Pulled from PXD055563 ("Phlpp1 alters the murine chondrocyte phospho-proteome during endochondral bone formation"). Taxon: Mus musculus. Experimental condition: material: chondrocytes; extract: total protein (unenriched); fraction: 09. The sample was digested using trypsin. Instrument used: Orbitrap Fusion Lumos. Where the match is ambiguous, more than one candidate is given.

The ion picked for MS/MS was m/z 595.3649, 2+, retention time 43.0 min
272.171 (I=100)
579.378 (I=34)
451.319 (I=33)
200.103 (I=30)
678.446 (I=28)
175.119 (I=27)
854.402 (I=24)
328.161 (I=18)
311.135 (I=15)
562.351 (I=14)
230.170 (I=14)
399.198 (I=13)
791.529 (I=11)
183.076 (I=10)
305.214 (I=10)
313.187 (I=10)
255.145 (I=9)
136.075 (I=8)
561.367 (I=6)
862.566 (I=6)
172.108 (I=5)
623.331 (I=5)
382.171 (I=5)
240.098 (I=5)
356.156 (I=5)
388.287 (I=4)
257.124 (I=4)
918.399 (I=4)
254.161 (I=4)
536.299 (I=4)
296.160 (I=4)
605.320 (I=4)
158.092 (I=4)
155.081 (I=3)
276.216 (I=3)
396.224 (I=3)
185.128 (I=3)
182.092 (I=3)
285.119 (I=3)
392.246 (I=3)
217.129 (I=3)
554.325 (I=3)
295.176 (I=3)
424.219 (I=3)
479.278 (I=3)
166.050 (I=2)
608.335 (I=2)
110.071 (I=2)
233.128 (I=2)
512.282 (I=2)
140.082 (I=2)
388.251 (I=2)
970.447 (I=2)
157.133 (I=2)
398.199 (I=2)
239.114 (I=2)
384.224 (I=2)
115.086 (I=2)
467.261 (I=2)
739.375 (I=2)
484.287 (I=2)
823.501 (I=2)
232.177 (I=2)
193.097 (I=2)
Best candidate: AQQALVQK(+304.21), 99%
Modified residues: a TMTpro tag on K8 | Explained intensity: 48% | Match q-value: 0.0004 | Protein's organism: Mus musculus
Annotation: 157.133 (internal AL-CO), 172.108 (a2), 182.092 (b2-H2O), 183.076 (b2-NH3), 185.128 (internal AL), 200.103 (b2), 257.124 (internal QQ), 305.214 (cleaved tag), 311.135 (b3-NH3), 313.187 (internal QAL), 328.161 (b3), 382.171 (b4-NH3), 399.198 (b4), 451.319 (y1), 484.287 (a5), 512.282 (b5), 561.367 (y2-H2O), 562.351 (y2-NH3), 579.378 (y2), 678.446 (y3), 791.529 (y4), 862.566 (y5)